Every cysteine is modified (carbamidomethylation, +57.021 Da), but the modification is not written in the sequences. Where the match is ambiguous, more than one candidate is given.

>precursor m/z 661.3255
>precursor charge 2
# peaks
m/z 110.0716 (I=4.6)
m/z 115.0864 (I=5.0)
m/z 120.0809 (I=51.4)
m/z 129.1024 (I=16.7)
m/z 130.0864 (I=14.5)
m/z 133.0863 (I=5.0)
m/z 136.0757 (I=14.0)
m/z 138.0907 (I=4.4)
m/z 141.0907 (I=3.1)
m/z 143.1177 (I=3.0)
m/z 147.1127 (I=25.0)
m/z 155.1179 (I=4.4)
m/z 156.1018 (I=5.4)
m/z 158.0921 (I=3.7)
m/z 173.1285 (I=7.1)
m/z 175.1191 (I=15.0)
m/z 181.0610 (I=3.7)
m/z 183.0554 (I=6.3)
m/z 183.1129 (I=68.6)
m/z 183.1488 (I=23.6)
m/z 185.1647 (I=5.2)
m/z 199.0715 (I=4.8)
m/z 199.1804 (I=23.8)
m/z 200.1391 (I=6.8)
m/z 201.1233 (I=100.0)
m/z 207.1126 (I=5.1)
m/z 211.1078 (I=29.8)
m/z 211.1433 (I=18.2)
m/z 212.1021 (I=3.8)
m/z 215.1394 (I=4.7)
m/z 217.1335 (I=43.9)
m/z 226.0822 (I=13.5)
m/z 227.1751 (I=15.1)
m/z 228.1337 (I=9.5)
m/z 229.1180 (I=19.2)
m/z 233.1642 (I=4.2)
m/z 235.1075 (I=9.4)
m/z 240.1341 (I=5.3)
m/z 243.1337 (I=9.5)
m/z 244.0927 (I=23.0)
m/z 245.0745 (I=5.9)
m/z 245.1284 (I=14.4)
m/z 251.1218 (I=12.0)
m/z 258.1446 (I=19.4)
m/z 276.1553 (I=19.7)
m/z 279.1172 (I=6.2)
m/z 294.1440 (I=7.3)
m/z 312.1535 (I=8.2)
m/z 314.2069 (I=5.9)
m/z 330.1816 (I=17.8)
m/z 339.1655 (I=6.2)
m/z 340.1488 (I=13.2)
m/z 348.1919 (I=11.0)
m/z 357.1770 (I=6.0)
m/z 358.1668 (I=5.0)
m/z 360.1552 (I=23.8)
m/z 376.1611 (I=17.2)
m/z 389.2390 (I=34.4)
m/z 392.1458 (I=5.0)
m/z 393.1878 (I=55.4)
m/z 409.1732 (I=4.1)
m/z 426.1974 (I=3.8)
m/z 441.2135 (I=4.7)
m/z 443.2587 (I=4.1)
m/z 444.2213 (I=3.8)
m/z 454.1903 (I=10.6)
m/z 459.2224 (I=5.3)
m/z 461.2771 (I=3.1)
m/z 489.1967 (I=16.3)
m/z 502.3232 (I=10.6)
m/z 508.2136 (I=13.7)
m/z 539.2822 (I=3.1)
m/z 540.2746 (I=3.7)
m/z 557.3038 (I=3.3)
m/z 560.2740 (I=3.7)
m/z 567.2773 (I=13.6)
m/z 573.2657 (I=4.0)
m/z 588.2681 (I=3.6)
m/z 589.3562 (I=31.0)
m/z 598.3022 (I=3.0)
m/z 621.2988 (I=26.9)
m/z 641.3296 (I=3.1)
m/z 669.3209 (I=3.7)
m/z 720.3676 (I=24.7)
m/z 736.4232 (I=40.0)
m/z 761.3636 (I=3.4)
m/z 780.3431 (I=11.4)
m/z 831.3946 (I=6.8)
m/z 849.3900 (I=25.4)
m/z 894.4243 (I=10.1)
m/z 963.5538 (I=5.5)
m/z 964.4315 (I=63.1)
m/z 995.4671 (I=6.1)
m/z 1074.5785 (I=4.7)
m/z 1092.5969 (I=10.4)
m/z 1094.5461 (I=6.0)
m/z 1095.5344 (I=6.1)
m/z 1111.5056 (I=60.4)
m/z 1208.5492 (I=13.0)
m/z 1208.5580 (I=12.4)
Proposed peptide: LPFDEVLDW(diox)R
Probability: 90%
Close rivals: none
Mods: dioxidation on W9 | Elemental formula: C61H88N14O19 | Mass error: +1.1 ppm | Measured neutral mass: 1320.636 Da | Residues whose order the peaks leave open: D4-E5
Peaks accounted for: 175.12 [y1], 393.19 [y2], 508.21 [y3], 621.30 [y4], 720.37 [y5], 964.43 [y7], 1111.51 [y8], 1208.56 [y9], 211.14 [b2], 158.09 [y1-NH3], 376.16 [y2-NH3], 831.39 [y6-H2O], 183.15 [a2], 360.16 [PFD internal], 392.15 [FDE internal], 489.20 [PFDE internal], 588.27 [PFDEV internal], 120.08 [imm. F]

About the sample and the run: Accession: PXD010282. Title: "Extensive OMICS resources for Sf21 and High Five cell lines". Species in the dataset: Spodoptera frugiperda and Trichoplusia ni. Experimental condition: strain: Sf21; material: cells; extract: tryptic peptides, high pH reversed-phase prefractionated; method: MaxQuant Andromeda peak list, HCD FTMS. The digesting enzyme was trypsin. Peaks come from MaxQuant's processed lists, in which most multiply charged fragments are given as 1+.